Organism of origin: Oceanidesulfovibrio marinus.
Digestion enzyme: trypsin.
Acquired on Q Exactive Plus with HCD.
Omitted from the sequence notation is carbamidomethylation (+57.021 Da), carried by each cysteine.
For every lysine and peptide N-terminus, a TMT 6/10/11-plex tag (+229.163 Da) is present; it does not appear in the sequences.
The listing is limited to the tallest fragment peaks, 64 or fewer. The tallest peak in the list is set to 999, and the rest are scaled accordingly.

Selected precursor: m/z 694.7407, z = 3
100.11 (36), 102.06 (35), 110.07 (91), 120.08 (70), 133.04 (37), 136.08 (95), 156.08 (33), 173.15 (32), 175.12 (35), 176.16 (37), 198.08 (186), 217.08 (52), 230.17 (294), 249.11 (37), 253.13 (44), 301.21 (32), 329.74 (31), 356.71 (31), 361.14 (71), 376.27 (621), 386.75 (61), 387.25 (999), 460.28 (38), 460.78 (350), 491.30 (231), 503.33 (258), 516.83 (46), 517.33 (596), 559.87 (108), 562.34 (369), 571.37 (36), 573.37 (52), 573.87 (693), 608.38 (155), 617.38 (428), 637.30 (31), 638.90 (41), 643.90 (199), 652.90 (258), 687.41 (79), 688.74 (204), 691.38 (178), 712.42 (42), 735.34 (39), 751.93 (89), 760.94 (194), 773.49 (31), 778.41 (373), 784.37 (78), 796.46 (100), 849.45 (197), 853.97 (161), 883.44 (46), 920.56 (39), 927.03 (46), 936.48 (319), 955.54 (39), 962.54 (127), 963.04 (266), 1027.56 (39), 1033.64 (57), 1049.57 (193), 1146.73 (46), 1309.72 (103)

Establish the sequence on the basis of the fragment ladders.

The precursor sits at m/z 694.7407 with charge 3+, so the neutral mass is 2081.200 Da.

y series, C-terminal residue first, counted from water plus a proton (19.018):
y1 376.27: +357.25 = K(+229.16)
y2 491.30: +115.03 = D
y3 562.34: +71.04 = A
y4 691.38: +129.04 = E
y5 778.41: +87.03 = S
y6 849.45: +71.04 = A
y7 936.48: +87.03 = S
y8 1049.57: +113.09 = L/I
y10 1309.72: +260.15 = a gap (could be F + L/I, in either order)
End of the y ladder to MH+: 772.49 = a gap (could be K(+229.16) + W, after taking off the terminal +229.16, in either order)

b-ion series, N-terminus onward, starting at 1.007 (a proton):
b1 301.21: +300.20 = A with the terminal +229.16
b3 773.49: +472.28 = a gap (could be D + K(+229.16), in either order)
b4 920.56: +147.07 = F
b5 1033.64: +113.08 = L/I
b6 1146.73: +113.09 = L/I

What the steps support is A[gap 472.28]FLLSASEADK; they leave the rest open. I and L are not distinguished.

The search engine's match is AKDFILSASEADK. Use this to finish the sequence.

Gap 472.28 -> K[TMT6plex]D (472.285)
Whole peptide: calculated 2081.198 Da, measured 2081.200.

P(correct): 0.99
Interpreted peaks: 102.06 is E immonium, 120.08 is F immonium, 217.08 is int SE, 230.17 is whole tag, 301.21 is b1, 329.74 is b2²⁺, 376.27 is y1, 387.25 is b3²⁺, 460.78 is b4²⁺, 491.30 is y2, 517.33 is b5²⁺, 562.34 is y3, 573.87 is b6²⁺, 608.38 is b7-H2O²⁺, 617.38 is b7²⁺, 643.90 is b8-H2O²⁺, 652.90 is b8²⁺, 687.41 is b9-H2O²⁺, 688.74 is p-H2O³⁺, 691.38 is y4, 751.93 is b10-H2O²⁺, 760.94 is b10²⁺, 773.49 is b3, 778.41 is y5, 796.46 is b11²⁺, 849.45 is y6, 853.97 is b12²⁺, 920.56 is b4, 936.48 is y7, 1033.64 is b5, 1049.57 is y8, 1146.73 is b6, 1309.72 is y10